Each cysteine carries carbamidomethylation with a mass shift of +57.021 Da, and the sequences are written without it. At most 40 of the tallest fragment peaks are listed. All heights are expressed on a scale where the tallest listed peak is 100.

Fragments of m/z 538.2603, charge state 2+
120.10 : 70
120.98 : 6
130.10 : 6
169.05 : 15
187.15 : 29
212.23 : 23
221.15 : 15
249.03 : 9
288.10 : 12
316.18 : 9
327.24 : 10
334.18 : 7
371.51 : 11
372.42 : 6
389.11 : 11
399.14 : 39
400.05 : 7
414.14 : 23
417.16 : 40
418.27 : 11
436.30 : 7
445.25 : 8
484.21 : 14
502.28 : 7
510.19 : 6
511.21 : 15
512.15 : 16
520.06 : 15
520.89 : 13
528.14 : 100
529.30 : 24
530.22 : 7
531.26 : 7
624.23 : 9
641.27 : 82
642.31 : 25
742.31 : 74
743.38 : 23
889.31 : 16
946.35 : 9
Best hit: EGFTLNSDGK(+8)
Posterior probability: 99%
Bonds covered: 8 of 9
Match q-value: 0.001
Taxon: Sus scrofa
Precursor neutral mass: 1074.506 Da
Interpreted peaks: 120.10: imm F | 169.05: b2-H2O+ | 187.15: b2+ | 212.23: y2+ | 316.18: b3-H2O+ | 327.24: y3+ | 334.18: b3+ | 371.51: y7++ | 414.14: y4+ | 417.16: b4-H2O+ | 418.27: b4-H2O+ 13C | 436.30: y8-H2O++ | 445.25: y8++ | 510.19: y5-H2O+ | 511.21: y5-NH3+ | 528.14: y5+ | 624.23: y6-NH3+ | 641.27: y6+ | 642.31: y6+ 13C | 742.31: y7+ | 743.38: y7+ 13C | 889.31: y8+ | 946.35: y9+

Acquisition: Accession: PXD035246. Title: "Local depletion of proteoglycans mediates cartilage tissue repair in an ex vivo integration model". Organism(s): Sus scrofa domesticus. The sample: material: articular cartilage explant; medium: SILAC DMEM with 10% dialyzed FBS, heavy arginine and lysine. Digestion protease: trypsin. Spectra were recorded on Orbitrap Fusion Lumos using HCD fragmentation. Expect fragment mass errors of up to 0.5 m/z.